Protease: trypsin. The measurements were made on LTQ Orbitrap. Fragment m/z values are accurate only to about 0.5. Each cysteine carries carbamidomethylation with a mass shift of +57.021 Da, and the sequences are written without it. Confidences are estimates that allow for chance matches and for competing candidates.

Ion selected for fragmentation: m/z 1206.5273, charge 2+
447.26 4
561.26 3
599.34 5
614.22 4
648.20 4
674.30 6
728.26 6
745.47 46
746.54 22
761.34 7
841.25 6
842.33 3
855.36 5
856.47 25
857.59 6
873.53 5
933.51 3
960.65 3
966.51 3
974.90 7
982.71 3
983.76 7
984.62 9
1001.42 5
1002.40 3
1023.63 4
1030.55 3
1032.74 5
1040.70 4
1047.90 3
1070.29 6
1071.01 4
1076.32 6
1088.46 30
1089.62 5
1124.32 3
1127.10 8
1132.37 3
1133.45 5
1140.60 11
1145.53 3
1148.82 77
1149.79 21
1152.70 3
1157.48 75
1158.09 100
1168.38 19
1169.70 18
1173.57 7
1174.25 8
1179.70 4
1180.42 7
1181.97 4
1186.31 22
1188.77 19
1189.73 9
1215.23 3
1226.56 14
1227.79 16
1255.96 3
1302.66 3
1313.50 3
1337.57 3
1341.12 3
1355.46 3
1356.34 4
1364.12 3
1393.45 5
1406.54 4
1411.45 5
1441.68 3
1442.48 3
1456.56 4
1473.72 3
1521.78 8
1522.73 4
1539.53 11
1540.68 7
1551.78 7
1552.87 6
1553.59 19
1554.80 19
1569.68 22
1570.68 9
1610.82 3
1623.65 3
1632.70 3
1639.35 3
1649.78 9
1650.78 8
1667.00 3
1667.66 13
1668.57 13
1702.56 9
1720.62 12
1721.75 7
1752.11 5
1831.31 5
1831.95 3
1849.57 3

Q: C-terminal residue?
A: Lysine [K].

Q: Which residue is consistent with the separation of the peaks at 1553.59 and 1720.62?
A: A residue mass of 167.00, that of serine (S) with phosphorylation, matches the observed gap of 167.03.

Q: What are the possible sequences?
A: GYQTLES(ph)PTEGPAQQPSNNWK
ID confidence: very high, 98%

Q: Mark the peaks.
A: {"y3": 447.26, "y4": 561.26, "y5": 648.20, "y6": 745.47, "y7": 873.53, "y8": 1001.42, "y10": 1169.70, "y11": 1226.56, "y12": 1355.46, "y13": 1456.56, "y14": 1553.59, "y15": 1720.62, "y16": 1849.57, "b10": 1186.31, "b13": 1411.45, "b14": 1539.53, "b15": 1667.66, "y6-NH3": 728.26, "y7-H2O": 855.36, "y7-NH3": 856.47, "y12-H2O": 1337.57, "y15-H2O": 1702.56, "b6-H2O": 674.30, "b7-H3PO4": 761.34, "b7-H2O": 841.25, "b10-H3PO4": 1088.46, "b10-H2O": 1168.38, "b11-H3PO4": 1145.53, "b13-H3PO4": 1313.50, "b13-H2O": 1393.45, "b14-H3PO4": 1441.68, "b15-H3PO4": 1569.68, "b15-H2O": 1649.78, "p-H3PO4(2+)": 1157.48, "y6 iso1": 746.54, "y7-NH3 iso1": 857.59, "y8 iso1": 1002.40, "b10-H3PO4 iso1": 1089.62, "b14 iso1": 1540.68, "b15-H3PO4 iso1": 1570.68, "b15-H2O iso1": 1650.78, "b15 iso1": 1668.57, "y15 iso1": 1721.75}

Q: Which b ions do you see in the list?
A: b10, b13, b14 and b15.

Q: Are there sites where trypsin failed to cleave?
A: There are none.

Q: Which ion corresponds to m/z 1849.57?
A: The peak at m/z 1849.57 is the ion y16, which here means the last 16 residues (ESPTEGPAQQPSNNWK), charge 1+.

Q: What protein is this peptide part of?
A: Protein YIP (At2g39805, A0A178VQB7), residues 56 to 76.